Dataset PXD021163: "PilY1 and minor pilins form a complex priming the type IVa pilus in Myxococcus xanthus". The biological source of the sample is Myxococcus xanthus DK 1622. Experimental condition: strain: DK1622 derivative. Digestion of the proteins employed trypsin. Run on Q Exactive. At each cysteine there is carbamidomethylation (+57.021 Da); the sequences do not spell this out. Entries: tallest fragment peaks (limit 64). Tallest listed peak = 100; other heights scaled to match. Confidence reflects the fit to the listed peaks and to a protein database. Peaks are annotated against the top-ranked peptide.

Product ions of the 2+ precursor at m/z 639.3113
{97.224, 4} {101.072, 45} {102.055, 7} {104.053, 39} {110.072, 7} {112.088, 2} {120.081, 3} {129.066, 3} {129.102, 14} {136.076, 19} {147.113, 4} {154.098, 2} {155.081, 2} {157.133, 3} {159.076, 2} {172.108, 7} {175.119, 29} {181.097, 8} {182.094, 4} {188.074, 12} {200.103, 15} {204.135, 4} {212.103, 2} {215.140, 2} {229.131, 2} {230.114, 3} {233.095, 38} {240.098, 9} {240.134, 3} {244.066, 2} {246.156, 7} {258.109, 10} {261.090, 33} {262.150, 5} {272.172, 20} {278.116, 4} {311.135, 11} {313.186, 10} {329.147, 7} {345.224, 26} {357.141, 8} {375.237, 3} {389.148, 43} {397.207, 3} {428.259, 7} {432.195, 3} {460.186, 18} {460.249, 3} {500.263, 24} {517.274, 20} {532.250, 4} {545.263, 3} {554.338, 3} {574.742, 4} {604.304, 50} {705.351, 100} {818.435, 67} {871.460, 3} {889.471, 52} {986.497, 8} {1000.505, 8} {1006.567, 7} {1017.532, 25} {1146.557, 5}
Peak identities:
m/z 101.072: Q immonium
m/z 102.055: E immonium
m/z 104.053: M immonium
m/z 112.088: R-NH3 immonium
m/z 172.108: int QA-CO
m/z 175.119: y1
m/z 200.103: int QA
m/z 215.140: int LT
m/z 229.131: y2-NH3
m/z 230.114: int EQ-CO
m/z 233.095: a2
m/z 240.098: int EQ-H2O
m/z 246.156: y2
m/z 258.109: int EQ
m/z 261.090: b2
m/z 311.135: int EQA-H2O
m/z 313.186: int QAL
m/z 329.147: int EQA
m/z 345.224: y3
m/z 389.148: b3
m/z 460.186: b4
m/z 460.249: y4
m/z 500.263: y10-H2O(2+)
m/z 517.274: y5
m/z 604.304: y6
m/z 705.351: y7
m/z 818.435: y8
m/z 871.460: y9-H2O
m/z 889.471: y9
m/z 1000.505: y10-NH3
m/z 1017.532: y10
Proposed sequence: MEQALTSGDVAR
Match confidence: 0.99
Other possibilities: nothing close
PTMs: none
Monoisotopic mass: 1276.6082 Da
Explained intensity: 80%
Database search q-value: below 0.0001
Protein match: Methylmalonyl-CoA mutase, beta subunit (mutA, Q1DA38)
Protein's organism: Myxococcus xanthus
Precursor neutral mass: 1276.608 Da
Order taken from the database: M1-E2